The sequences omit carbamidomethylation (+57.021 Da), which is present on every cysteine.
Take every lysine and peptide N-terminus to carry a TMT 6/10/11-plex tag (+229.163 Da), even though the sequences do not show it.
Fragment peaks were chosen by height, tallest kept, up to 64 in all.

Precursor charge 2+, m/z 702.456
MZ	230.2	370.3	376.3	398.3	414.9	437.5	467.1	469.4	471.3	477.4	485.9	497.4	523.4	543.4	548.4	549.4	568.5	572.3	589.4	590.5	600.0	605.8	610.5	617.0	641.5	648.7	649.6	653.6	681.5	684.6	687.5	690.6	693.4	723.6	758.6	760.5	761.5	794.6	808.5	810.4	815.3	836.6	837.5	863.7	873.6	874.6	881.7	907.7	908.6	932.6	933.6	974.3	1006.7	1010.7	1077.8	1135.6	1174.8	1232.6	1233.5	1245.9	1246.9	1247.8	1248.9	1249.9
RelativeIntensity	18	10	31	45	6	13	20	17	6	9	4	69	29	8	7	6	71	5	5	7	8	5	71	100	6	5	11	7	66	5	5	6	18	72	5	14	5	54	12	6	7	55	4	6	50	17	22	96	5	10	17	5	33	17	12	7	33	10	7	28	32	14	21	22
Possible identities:
#1 PAVAILSFK | 0.99
Elemental formula: C62[13C]8H116N12[15N]2O15; Calculated monoisotopic mass: 1402.8954 Da; Share of listed intensity explained: 58%; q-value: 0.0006; From protein: WD repeat and HMG-box DNA-binding protein 1 (WDHD1, O75717); Position in protein: 704-712; Organism: Homo sapiens; Measured neutral mass: 1402.897 Da; Residues whose order the peaks leave open: none
Fragment matches: 907.7 y6+, 723.6 y4+, 568.5 b4+, 610.5 y3+, 497.4 b3+, 681.5 b5+, 836.6 y5+, 794.6 b6+, 398.3 b2+, 1006.7 y7+, 376.3 y1+, 523.4 y2+, 881.7 b7+, 693.4 p-H2O++, 1010.7 b8-H2O+, 469.4 a3+, 1077.8 y8+, 370.3 a2+, 653.6 a5+, 863.7 b7-H2O+, 908.6 y6+ isotope, 837.5 y5+ isotope

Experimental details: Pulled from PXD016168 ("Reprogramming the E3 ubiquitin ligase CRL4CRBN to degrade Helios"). The material is from Homo sapiens. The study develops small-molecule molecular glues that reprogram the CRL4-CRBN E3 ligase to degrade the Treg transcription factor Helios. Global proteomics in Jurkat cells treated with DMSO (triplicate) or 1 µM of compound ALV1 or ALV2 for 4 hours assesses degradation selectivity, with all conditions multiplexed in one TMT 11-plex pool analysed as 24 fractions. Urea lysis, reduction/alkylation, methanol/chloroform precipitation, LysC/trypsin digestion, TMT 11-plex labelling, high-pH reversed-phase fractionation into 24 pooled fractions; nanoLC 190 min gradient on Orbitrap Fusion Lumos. Sample details: run type: fraction series; strain: Jurkat; material: cells; health: T-cell acute lymphoblastic leukemia cell line; time: 4 hours; tmt channels: vehicle (DMSO) x3, ALV1 1 µM, ALV2 1 µM; fraction: 20. Proteins were proteolysed with trypsin. These are CID spectra acquired on Orbitrap Fusion Lumos. The fragment scans are low resolution (about ±0.5 m/z).